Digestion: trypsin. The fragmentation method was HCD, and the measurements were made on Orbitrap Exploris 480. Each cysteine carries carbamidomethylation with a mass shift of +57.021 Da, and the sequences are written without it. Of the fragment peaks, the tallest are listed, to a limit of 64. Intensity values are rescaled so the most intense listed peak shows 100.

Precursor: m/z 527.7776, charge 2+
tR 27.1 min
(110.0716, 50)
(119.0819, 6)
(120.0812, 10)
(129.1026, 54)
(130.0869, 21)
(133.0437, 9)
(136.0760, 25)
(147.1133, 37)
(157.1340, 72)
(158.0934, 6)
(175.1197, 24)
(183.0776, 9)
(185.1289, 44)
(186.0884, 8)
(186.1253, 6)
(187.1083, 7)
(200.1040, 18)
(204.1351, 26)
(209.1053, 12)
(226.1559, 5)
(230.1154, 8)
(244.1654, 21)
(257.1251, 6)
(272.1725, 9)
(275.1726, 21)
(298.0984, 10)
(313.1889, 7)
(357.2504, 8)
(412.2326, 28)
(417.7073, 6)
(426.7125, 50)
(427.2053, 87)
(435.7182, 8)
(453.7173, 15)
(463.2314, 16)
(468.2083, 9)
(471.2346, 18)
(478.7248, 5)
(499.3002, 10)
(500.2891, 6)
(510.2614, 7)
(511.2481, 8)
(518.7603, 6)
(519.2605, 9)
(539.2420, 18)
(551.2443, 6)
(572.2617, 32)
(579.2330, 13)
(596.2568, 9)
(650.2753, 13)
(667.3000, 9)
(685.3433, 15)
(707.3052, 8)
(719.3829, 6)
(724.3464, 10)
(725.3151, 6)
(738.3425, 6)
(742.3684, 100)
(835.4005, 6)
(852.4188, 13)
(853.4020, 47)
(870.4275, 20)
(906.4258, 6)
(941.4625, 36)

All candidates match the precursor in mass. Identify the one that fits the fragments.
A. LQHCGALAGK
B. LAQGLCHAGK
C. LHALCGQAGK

(B)

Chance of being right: 99%
Assignments: Imm-H = 110.0716; y1-18 = 129.1026; y1-17 = 130.0869; Imm-C(cam) = 133.0437; y1 = 147.1133; a2 = 157.1340; int. QG-28 = 158.0934; b2 = 185.1289; int. QG = 186.0884; y2-18 = 186.1253; y2-17 = 187.1083; int. AQ = 200.1040; y2 = 204.1351; int. HA = 209.1053; int. AQG = 257.1251; y3 = 275.1726; int. CH = 298.0984; b3 = 313.1889; y4 = 412.2326; y8-17^2 = 427.2053; y8^2 = 435.7182; y9^2 = 471.2346; p-17^2 = 519.2605; y5 = 572.2617; y6 = 685.3433; y7 = 742.3684; y8-17 = 853.4020; y8 = 870.4275; y9 = 941.4625